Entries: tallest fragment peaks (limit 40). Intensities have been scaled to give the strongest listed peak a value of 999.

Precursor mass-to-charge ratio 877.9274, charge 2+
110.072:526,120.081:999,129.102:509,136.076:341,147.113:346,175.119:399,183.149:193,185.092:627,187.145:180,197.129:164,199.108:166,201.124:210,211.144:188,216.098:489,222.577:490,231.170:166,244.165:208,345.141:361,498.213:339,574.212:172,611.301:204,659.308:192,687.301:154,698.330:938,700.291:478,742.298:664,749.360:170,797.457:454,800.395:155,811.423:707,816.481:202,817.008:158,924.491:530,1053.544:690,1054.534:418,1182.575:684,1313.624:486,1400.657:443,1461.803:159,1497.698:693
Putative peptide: SGIPSMEELISIYC[Carbamidomethyl]R
Conf.: 99%
Modifications: carbamidomethylation on C14 | Error: +1.3 ppm | Intensity explained: 51% | Backbone bonds with an ion: 11 of 14 | Protein match: Acyl-CoA dehydrogenase family member 11 (ACAD11, Q709F0) | Residues: 280-294 | Protein's organism: Homo sapiens | Neutral mass: 1753.840 Da | Order not shown by the fragments: S1-I3, Y13-C14
Marked peaks: {"imm(Y)": 136.076, "y1": 175.119, "IP-CO internal": 183.149, "PS internal": 185.092, "IS internal": 201.124, "IP internal": 211.144, "y3": 498.213, "y4": 611.301, "PSMEEL internal": 687.301, "y5": 698.330, "y12++": 749.360, "y6": 811.423, "y7": 924.491, "y8": 1053.544, "y9": 1182.575, "y10": 1313.624, "y11": 1400.657, "y12": 1497.698}

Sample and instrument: Organism of origin: Homo sapiens. Experimental condition: material: liver tissue; method: LC-MS/MS, Q Exactive HF. The data were collected using HCD fragmentation.